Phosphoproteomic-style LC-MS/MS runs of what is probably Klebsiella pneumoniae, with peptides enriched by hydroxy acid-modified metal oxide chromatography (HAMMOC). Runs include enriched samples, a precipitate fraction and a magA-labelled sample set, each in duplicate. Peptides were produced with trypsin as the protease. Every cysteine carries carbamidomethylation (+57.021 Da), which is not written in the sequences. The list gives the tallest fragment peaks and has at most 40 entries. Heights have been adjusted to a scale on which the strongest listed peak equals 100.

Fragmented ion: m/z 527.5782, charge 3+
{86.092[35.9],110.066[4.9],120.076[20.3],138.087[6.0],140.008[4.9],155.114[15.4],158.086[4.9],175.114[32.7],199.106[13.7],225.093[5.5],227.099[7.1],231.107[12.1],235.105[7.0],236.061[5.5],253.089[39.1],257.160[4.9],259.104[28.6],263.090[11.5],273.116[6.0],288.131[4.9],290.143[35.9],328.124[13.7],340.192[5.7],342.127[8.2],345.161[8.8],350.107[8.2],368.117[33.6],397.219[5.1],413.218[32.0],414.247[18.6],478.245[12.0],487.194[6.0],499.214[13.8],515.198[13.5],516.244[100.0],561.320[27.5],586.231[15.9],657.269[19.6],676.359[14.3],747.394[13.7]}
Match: DHDFAAIADFGM[+15.9949]VR (0.99)
Mods: oxidation on M12; Formula: C69H101N19O22S; Calculated monoisotopic mass: 1579.7089 Da; Backbone bonds with an ion: 7 of 13; Measured neutral mass: 1579.713 Da; Order taken from the database: D1-H2, I7-F10, G11-V13
Fragment assignments:
| m/z | ion |
|---|---|
| 175.114 | y1 |
| 225.093 | a2 |
| 231.107 | y4-NH3++ |
| 253.089 | b2 |
| 257.160 | y2-NH3 |
| 350.107 | b3-H2O |
| 368.117 | b3 |
| 414.247 | y4-CH4SO |
| 478.245 | y4 |
| 487.194 | a4 |
| 515.198 | b4 |
| 561.320 | y5-CH4SO |
| 586.231 | b5 |
| 657.269 | b6 |